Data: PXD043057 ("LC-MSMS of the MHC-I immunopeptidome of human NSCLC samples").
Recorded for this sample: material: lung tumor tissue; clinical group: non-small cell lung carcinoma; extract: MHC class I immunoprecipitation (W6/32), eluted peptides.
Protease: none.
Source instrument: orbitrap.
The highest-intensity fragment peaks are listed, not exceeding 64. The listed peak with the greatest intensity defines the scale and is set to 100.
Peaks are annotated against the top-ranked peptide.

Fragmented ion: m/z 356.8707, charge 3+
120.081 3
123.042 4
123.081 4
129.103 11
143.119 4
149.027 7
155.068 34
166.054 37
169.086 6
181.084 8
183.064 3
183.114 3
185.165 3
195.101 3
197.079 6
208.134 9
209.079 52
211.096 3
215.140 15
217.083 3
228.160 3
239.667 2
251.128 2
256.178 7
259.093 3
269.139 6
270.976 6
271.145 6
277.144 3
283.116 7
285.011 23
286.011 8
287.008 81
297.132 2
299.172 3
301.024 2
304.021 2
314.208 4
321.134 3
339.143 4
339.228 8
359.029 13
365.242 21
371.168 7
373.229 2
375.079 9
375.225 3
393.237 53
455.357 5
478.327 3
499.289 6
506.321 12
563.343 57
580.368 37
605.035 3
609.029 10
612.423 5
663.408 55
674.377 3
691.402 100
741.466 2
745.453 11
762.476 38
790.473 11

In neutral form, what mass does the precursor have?
1067.590 Da, calculated as (m/z − 1.00728) × 3.

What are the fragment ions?
y1 (166.054), b2 (256.178), b3 (393.237), b4 (506.321), b5 (563.343), b6 (691.402), b7 (790.473), y2-CH4SO (215.140), y3-CH4SO (314.208), y5-CH4SO (499.289), b2-NH3^2 (120.081), b3-H2O (375.225), b6-NH3 (674.377), a3 (365.242), a4 (478.327), a6 (663.408), a7 (762.476), internal-IGQ (299.172)

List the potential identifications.
* RVHIGQVIM(ox) 99%

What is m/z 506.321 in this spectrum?
The peak at m/z 506.321 is b4: the first 4 residues (RVHI), charge 1+.